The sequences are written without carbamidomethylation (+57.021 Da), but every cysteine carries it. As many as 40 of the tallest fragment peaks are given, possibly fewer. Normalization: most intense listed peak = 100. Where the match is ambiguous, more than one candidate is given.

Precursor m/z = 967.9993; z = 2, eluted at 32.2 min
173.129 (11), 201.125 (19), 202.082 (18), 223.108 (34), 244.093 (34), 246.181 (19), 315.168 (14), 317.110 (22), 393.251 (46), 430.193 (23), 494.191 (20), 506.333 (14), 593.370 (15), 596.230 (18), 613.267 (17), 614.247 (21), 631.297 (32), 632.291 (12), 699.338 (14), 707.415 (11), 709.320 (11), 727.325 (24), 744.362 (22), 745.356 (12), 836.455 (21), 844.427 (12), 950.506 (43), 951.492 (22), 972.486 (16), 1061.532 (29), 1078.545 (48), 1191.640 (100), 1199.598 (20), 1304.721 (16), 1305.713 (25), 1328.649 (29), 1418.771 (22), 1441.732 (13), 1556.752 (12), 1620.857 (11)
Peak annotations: y2 +VK 246.181, y3 +F 393.251, y4 +I 506.333, y5 +S 593.370, y6 +N 707.415, y7 +E 836.455, y8 +N 950.506, y9 +Q 1078.545, y10 +L 1191.640, y11 +I 1304.721, y12 +N 1418.771, b2 +LS 201.125, b3 +N 315.168, b4 +D 430.193, b7 +SNI 744.362, y9-NH3 1061.532, b6-H2O 613.267, b6-NH3 614.247, b7-NH3 727.325, a2 173.129, int(SN) 202.082, int(NE) 244.093, int(SND) 317.110, y11 13C 1305.713
Likeliest peptide: LSNDSNILQNENSIFVK (0.99)
Modifications: none
Theoretical neutral mass: 1933.9745 Da
Precursor mass error: +4.9 ppm
Cleavages seen: 14 of 16
Apparently also in the isolation window: SYQDIENLQNVSSFYK (2+), giving b4 494.191, y7 844.427, y8 972.486, y11 1328.649, y12 1441.732

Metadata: Sample details: organism: Plasmodium falciparum; strain: NF54; extract: streptavidin pull-down of biotinylated proteins; method: nanoLC-MS/MS Orbitrap Exploris 480 DDA positive mode. Proteolysis was carried out with trypsin. The data were collected using HCD fragmentation.